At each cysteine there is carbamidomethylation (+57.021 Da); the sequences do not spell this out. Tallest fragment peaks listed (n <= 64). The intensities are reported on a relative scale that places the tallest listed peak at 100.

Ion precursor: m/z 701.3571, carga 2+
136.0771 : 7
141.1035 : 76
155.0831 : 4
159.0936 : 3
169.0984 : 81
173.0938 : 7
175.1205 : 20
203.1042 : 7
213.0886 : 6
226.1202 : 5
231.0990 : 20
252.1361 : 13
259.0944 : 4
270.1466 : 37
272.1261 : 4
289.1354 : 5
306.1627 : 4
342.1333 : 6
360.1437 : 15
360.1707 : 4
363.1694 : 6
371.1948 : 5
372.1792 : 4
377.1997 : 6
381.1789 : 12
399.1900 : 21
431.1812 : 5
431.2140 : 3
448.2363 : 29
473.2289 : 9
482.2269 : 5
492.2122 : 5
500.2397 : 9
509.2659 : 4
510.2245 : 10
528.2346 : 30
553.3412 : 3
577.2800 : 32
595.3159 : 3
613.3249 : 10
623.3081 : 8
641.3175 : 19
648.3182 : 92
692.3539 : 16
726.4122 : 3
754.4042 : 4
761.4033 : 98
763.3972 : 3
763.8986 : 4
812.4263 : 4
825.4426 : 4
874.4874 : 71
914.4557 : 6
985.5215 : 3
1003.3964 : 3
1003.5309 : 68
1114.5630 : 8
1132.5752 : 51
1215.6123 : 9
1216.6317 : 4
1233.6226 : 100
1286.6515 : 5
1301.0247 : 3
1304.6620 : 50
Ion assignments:
* 1233.6226 = y11
* 761.4033 = y7
* 648.3182 = y6
* 169.0984 = b2
* 141.1035 = a2
* 874.4874 = y8
* 1003.5309 = y9
* 1132.5752 = y10
* 1304.6620 = y12
* 270.1466 = b3
* 577.2800 = y5
* 528.2346 = b5
* 448.2363 = y4
* 399.1900 = b4
* 175.1205 = y1
* 231.0990 = int TE
* 641.3175 = b6
* 692.3539 = parent-H2O^2
* 360.1437 = int TEE
* 252.1361 = b3-H2O
* 381.1789 = b4-H2O
* 510.2245 = b5-H2O
* 613.3249 = a6
* 1215.6123 = y11-H2O
* 473.2289 = int TEEL
* 500.2397 = a5
* 623.3081 = b6-H2O
* 1114.5630 = y10-H2O
* 173.0938 = int AT
* 203.1042 = int TE-CO
* 213.0886 = int TE-H2O
* 377.1997 = y3
* 342.1333 = int TEE-H2O
* 431.1812 = int ATEE
* 371.1948 = a4
* 1286.6515 = y12-H2O
* 289.1354 = y2-NH3
* 272.1261 = int AEA
* 155.0831 = int AT-H2O
* 754.4042 = b7
* 825.4426 = b8
* 259.0944 = int EE
* 360.1707 = y3-NH3
* 372.1792 = int EEL
* 306.1627 = y2
* 985.5215 = y9-H2O
* 431.2140 = y4-NH3
* 726.4122 = a7
Best hit: PATEELLAEAAMR (almost certain)
Formula: C59H100N16O21S | Precursor error: +1.9 ppm | Explained intensity: 94% | Bond coverage: 12 of 12 | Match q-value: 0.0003 | Protein: Regulatory protein zeste (LOC113498421, A0A7E5W0Y7) | Location: 146-158 | Precursor neutral mass: 1400.700 Da | Stretches of unproven order: none

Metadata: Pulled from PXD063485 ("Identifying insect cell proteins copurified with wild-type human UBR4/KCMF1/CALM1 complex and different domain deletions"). The sample under study is from Trichoplusia ni. The sample: strain: High Five cells; material: purified recombinant human UBR4/KCMF1/CALM1 complex with copurified insect proteins; extract: HisTrap affinity and size-exclusion purification. The digesting enzyme was trypsin. The instrument was Orbitrap Exploris 480, and the fragmentation method was HCD.